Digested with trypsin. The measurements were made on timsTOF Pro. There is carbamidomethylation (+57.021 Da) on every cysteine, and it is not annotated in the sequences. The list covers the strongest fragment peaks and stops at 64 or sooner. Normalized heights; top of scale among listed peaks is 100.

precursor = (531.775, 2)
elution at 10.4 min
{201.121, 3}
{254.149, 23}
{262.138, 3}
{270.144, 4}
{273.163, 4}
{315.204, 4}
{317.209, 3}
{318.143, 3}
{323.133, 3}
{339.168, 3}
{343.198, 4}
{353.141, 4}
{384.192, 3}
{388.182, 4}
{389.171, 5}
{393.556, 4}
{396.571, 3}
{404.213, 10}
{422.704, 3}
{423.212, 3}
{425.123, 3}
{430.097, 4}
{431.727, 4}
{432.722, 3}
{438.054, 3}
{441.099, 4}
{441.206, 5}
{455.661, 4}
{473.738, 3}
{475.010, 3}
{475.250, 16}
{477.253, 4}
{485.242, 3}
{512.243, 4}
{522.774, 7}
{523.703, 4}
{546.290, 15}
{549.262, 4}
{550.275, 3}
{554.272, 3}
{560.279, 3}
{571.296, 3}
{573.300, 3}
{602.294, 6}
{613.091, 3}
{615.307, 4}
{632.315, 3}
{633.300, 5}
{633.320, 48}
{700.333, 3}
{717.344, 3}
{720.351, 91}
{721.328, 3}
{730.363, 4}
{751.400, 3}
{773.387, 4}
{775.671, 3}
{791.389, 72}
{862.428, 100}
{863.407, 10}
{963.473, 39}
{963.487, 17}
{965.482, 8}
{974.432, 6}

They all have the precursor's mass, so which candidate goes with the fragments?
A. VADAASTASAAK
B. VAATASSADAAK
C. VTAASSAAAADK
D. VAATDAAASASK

Candidate C. A count of matched b and y ions gives 1 for A, 5 for B, 12 for C and 3 for D.

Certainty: 0.99
Matched peaks: y2 = 262.138 | y4 = 404.213 | y5 = 475.250 | y6 = 546.290 | y7 = 633.320 | y8 = 720.351 | y9 = 791.389 | y10 = 862.428 | y11 = 963.473 | b2 = 201.121 | b4 = 343.198 | b9 = 730.363 | y7-H2O = 615.307 | y9-H2O = 773.387 | y10-H2O++ = 422.704 | b3-H2O = 254.149 | a4 = 315.204 | parent-H2O++ = 522.774